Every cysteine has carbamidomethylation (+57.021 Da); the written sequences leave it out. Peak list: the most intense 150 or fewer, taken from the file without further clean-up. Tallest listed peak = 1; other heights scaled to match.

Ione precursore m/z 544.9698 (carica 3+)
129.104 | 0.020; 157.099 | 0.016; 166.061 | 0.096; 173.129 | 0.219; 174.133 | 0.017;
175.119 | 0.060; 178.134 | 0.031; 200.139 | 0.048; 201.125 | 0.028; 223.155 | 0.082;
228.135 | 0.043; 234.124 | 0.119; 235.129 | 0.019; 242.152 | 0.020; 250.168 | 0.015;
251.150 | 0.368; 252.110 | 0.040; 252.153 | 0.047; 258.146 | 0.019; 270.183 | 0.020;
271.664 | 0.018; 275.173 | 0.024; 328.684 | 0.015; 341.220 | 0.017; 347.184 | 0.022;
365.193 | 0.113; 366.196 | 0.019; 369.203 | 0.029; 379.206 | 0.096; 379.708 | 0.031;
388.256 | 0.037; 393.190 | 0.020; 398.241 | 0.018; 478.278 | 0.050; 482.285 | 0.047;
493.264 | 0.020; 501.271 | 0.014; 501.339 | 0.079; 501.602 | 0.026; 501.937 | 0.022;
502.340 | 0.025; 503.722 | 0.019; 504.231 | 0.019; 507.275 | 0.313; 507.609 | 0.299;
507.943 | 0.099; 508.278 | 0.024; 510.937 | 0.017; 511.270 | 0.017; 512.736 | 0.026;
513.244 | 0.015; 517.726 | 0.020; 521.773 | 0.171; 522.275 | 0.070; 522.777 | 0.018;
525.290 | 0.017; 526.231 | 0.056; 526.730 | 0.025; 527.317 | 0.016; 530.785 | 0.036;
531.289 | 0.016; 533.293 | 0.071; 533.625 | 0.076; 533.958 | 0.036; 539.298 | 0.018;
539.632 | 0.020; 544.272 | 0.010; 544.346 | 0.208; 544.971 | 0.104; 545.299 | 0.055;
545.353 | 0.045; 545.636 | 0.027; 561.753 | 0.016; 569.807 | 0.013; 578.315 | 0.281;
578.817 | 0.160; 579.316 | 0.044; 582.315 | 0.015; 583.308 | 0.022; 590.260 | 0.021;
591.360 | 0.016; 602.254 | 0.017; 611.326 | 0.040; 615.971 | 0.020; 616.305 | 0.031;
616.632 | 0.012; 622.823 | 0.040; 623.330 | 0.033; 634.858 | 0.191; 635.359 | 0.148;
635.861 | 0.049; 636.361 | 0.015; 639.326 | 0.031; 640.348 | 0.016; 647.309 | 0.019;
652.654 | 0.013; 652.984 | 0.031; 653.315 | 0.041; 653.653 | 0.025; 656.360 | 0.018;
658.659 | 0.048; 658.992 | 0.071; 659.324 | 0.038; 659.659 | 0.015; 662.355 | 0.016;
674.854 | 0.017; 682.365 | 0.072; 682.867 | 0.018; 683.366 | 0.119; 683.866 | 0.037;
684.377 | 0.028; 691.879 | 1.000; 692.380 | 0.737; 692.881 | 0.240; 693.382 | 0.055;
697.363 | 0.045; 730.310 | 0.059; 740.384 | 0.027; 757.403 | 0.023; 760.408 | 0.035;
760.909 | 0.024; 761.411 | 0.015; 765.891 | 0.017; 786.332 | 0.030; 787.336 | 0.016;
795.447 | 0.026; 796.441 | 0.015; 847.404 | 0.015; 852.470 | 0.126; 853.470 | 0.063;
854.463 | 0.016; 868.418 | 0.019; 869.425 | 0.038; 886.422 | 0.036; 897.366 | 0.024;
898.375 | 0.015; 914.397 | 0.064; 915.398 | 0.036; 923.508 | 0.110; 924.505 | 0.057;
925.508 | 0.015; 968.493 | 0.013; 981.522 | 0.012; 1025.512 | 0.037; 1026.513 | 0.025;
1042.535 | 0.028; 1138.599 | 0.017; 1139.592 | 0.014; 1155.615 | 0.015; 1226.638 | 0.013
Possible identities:
1. LHNILGVETGGPGGRR | 0.99
Modified residues: none | Molecular formula: C69H117N25O21 | Error: +1.2 ppm | Matched intensity: 64% | Observed mass: 1631.888 Da | Order not shown by the fragments: V7-E8, P12-R15
Peak assignments:
- 175.119: y1 +R
- 271.664: y5++
- 656.360: y7 +GG
- 328.684: y7++
- 757.403: y8 +T
- 379.206: y8++
- 493.264: y10++ +VE
- 1042.535: y11 +G
- 521.773: y11++
- 1155.615: y12 +L
- 578.315: y12++
- 634.858: y13++ +I
- 691.879: y14++ +N
- 760.408: y15++ +H
- 507.275: y15+++
- 251.150: b2 +LH
- 365.193: b3 +N
- 478.278: b4 +I
- 591.360: b5 +L
- 525.290: y5-NH3
- 582.315: y6-NH3
- 639.326: y7-NH3
- 740.384: y8-NH3
- 869.425: y9-NH3
- 968.493: y10-NH3
- 1025.512: y11-NH3
- 1138.599: y12-NH3
- 569.807: y12-NH3++
- 683.366: y14-NH3++
- 347.184: b3-H2O
- 223.155: a2
- 539.298: parent-NH3+++
- 544.971: parent+++
- 129.104: internal GV-CO
- 157.099: internal GV
- 200.139: internal NI-CO
- 228.135: internal NI
- 252.110: internal HN
- 270.183: internal LGV
- 341.220: internal NIL
- 398.241: internal NILG
- 252.153: b2 13C
- 366.196: b3 13C
- 379.708: y8++ 13C
- 507.609: y15+++ 13C
- 507.943: y15+++ 13C2
- 508.278: y15+++ 13C3
- 522.275: y11++ 13C
- 522.777: y11++ 13C2
- 539.632: parent-NH3+++ 13C
- 578.817: y12++ 13C
- 579.316: y12++ 13C2
- 635.359: y13++ 13C
- 635.861: y13++ 13C2
- 636.361: y13++ 13C3
- 683.866: y14-NH3++ 13C
- 692.380: y14++ 13C
- 692.881: y14++ 13C2
- 693.382: y14++ 13C3
- 760.909: y15++ 13C
- 761.411: y15++ 13C2
- 1026.513: y11-NH3 13C
- 1139.592: y12-NH3 13C

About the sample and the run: Sample organism: Homo sapiens. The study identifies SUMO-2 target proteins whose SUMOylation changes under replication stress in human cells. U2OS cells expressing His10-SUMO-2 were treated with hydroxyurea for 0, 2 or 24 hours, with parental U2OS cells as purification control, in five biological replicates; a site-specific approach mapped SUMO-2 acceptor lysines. The sample: strain: U2OS; treatment: hydroxyurea; time: 2 h; extract: His10-SUMO-2 conjugate purification (denaturing). Proteins were proteolysed with trypsin. Frag. method: HCD.